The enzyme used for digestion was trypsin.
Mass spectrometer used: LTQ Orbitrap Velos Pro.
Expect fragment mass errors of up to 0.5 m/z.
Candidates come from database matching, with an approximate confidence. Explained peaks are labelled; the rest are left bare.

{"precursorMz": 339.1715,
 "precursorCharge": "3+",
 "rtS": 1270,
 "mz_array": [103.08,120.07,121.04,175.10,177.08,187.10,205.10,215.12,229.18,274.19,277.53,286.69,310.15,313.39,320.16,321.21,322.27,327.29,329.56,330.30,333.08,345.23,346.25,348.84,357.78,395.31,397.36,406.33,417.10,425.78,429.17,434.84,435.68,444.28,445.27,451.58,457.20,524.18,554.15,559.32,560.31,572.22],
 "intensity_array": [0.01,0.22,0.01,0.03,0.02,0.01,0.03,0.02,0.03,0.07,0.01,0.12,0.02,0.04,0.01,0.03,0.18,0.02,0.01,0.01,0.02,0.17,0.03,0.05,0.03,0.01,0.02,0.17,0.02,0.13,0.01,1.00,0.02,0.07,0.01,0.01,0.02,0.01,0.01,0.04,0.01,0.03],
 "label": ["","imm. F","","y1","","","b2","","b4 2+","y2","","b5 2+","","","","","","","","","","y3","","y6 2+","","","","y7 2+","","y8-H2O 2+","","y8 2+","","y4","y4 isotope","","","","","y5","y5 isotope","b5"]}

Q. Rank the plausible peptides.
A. FGDHDVAVR
P(correct): 0.99
Alternative assignments: -